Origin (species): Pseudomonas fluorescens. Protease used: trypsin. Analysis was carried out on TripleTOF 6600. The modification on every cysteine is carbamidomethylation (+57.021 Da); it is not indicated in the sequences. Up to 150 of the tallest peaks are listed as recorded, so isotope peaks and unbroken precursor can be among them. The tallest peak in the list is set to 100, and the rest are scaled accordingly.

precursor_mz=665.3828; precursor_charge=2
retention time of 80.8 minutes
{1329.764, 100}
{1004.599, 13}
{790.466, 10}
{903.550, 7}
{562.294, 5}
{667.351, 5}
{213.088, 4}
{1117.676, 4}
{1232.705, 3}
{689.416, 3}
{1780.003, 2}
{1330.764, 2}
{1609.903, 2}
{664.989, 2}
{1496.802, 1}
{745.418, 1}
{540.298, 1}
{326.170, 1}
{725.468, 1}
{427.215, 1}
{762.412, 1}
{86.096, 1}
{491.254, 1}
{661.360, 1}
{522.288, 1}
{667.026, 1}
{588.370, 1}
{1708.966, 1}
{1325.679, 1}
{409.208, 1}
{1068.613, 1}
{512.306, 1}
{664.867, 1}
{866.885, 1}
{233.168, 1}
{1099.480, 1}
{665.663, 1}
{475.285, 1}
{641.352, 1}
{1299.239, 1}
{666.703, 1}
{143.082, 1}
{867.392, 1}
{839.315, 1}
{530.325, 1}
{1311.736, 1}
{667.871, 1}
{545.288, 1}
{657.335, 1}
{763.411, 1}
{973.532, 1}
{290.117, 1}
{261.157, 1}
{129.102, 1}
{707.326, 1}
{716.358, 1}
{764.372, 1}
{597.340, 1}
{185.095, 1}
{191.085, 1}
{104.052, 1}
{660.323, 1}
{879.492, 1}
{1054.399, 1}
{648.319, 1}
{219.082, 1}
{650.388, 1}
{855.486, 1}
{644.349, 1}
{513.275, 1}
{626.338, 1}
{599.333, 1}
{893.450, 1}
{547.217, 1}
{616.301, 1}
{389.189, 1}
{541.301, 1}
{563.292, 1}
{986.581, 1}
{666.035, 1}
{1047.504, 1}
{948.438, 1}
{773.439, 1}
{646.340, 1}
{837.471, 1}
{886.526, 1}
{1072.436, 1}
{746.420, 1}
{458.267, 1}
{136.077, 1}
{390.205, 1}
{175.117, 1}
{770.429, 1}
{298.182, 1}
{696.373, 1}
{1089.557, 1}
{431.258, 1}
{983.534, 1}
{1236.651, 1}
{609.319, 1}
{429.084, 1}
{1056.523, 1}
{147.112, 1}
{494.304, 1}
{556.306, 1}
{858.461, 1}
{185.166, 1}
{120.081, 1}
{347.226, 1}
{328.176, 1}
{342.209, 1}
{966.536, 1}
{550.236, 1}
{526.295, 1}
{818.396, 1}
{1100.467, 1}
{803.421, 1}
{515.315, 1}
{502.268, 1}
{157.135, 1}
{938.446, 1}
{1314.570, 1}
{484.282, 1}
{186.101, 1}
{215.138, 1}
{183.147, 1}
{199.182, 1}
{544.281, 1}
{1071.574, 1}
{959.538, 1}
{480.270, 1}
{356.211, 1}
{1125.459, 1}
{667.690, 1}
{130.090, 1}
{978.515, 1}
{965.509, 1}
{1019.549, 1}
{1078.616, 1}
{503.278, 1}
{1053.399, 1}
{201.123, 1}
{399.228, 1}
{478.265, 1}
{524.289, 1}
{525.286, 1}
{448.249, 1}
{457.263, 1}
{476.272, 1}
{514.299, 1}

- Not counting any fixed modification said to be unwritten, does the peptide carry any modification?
  No reportable modification.

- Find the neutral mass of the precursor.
  It comes to 1328.751 Da, via (m/z − 1.00728) × 2.

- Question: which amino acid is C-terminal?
  Lysine, written K.

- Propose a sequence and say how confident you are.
  PDITLTTLQSLK
P(correct): 99%

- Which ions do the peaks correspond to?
  precursor+ at 1329.764; y9+ at 1004.599; y7+ at 790.466; y8+ at 903.550; b2+ at 213.088; y10+ at 1117.676; y11+ at 1232.705; y6+ at 689.416; precursor+ iso1 at 1330.764; b5+ at 540.298; b3+ at 326.170; b4+ at 427.215; imm L/I at 86.096; b5-H2O+ at 522.288; y5+ at 588.370; b4-H2O+ at 409.208; a5+ at 512.306; y4+ at 475.285; b6+ at 641.352; y1-H2O+ at 129.102; a2+ at 185.095; b8+ at 855.486; b5+ iso1 at 541.301; y9-H2O+ at 986.581; y7-NH3+ at 773.439; b8-H2O+ at 837.471; y8-NH3+ at 886.526; y4-NH3+ at 458.267; b9+ at 983.534; y1+ at 147.112; y3+ at 347.226

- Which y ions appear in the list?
  y1, y3, y4, y5, y6, y7, y8, y9, y10 and y11.

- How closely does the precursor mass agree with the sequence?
  The theoretical value, m/z 665.3848, yields a relative error of -3.1 ppm.

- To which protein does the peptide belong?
  3-methyl-2-oxobutanoate hydroxymethyltransferase (panB, Q9ZEP8), residues 2 to 13.